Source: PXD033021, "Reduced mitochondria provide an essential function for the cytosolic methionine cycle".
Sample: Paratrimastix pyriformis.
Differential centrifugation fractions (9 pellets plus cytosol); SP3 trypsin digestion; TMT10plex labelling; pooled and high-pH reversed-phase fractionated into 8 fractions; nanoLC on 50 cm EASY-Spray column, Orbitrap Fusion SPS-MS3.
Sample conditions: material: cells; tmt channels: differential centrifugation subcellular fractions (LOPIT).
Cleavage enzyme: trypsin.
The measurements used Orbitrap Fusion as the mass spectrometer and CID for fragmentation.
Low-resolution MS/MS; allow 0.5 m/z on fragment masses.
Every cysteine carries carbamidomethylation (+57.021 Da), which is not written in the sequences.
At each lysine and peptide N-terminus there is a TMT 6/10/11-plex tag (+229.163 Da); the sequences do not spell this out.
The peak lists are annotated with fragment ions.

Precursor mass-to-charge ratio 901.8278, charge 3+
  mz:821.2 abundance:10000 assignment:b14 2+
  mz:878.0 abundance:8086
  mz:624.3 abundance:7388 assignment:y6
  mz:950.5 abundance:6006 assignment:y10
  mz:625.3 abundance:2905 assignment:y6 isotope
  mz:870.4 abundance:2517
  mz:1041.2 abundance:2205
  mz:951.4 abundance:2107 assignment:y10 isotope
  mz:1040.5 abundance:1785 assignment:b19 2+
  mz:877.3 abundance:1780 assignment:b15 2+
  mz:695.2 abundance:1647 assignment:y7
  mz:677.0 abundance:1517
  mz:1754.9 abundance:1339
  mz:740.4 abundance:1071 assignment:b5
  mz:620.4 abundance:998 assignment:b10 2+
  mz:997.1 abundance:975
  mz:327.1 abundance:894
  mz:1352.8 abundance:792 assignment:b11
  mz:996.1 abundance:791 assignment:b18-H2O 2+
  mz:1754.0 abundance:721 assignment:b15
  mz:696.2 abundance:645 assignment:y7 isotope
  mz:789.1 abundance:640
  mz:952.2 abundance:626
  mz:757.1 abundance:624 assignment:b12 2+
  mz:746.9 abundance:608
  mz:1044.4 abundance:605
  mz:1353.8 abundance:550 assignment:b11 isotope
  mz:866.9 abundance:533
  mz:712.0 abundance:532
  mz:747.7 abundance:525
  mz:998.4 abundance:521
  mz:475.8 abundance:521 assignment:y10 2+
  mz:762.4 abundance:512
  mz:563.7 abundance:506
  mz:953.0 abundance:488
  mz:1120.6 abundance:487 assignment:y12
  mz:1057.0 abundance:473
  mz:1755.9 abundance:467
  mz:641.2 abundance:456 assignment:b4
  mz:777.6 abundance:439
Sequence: AGWPVPAFALLCAGLPSAAPPPTGR
Certainty: highly likely
Could also be: none
Molecular formula: C123[13C]4H196N31[15N]O31S | Calculated mass: 2702.4570 Da | Share of listed intensity explained: 62% | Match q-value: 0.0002 | Neutral mass: 2702.462 Da | Residues the ladder does not order: A1-P4, P6-L10, P16-A18, P20-R25